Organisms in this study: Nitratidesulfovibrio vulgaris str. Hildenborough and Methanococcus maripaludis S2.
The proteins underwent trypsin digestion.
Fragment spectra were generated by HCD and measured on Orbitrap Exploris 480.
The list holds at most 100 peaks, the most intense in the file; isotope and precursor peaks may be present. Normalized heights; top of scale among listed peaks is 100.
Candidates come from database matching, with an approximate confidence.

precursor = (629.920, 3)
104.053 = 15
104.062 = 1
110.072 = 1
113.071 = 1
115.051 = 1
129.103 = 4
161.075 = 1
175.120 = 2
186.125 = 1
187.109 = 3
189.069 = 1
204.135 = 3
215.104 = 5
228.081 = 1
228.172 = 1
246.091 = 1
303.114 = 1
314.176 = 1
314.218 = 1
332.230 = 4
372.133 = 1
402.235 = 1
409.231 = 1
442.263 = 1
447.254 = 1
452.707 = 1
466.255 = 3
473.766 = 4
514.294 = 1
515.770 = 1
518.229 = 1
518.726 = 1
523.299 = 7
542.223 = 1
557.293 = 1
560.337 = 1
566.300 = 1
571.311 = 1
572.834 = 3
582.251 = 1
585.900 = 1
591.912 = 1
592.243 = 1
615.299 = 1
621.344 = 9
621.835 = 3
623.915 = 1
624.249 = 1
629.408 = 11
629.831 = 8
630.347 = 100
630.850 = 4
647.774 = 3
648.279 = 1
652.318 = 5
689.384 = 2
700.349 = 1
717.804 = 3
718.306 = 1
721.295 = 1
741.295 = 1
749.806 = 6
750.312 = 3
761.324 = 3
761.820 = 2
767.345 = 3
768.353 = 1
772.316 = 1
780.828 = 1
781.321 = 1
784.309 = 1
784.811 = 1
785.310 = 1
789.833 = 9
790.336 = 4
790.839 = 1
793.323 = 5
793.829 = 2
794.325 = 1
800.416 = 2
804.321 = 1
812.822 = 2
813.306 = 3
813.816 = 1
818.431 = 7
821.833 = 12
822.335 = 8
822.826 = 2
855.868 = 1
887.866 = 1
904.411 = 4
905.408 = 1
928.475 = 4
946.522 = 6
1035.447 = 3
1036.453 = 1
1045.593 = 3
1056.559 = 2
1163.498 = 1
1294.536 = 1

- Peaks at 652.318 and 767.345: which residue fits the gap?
  The residue mass of aspartate (D) is 115.027, which matches the gap of 115.027.

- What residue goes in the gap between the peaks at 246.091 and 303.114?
  The separation is 57.023, consistent with glycine (G) at residue mass 57.021.

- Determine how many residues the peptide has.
  Its length is 18 residues.

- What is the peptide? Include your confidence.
  GGMGSGM(ox)MQMHDGEGPHR
P(correct): 0.95
Competing matches: none in contention

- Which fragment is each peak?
  - 175.120: y1
- 409.231: y3
- 466.255: y4
- 652.318: y6
- 767.345: y7
- 904.411: y8
- 452.707: y8^2
- 1035.447: y9
- 518.229: y9^2
- 1163.498: y10
- 582.251: y10^2
- 1294.536: y11
- 647.774: y11^2
- 721.295: y12^2
- 749.806: y13^2
- 793.323: y14^2
- 821.833: y15^2
- 115.051: b2
- 246.091: b3
- 303.114: b4
- 717.804: y13-CH4SO^2
- 741.295: y13-NH3^2
- 761.324: y14-CH4SO^2
- 784.309: y14-H2O^2
- 789.833: y15-CH4SO^2
- 812.822: y15-H2O^2
- 228.081: b3-H2O
- 372.133: b5-H2O
- 623.915: precursor-H2O^3
- 624.249: precursor-NH3^3
- 104.053: imm M
- 110.072: imm H
- 648.279: y11^2+i
- 718.306: y13-CH4SO^2+i
- 750.312: y13^2+i
- 761.820: y14-CH4SO^2+i
- 768.353: y7+i
- 784.811: y14-H2O^2+i
- 785.310: y14-H2O^2+2i
- 790.336: y15-CH4SO^2+i
- 790.839: y15-CH4SO^2+2i
- 793.829: y14^2+i
- 794.325: y14^2+2i
- 822.335: y15^2+i
- 905.408: y8+i
- 1036.453: y9+i
Likely co-fragmented peptide: DVVKEEIDKGK [z=2] - y2 204.135, b2 215.104, y3 332.230, b5 571.311, y6 689.384, b6 700.349, y7 818.431, y8 946.522, y9 1045.593, b9 1056.559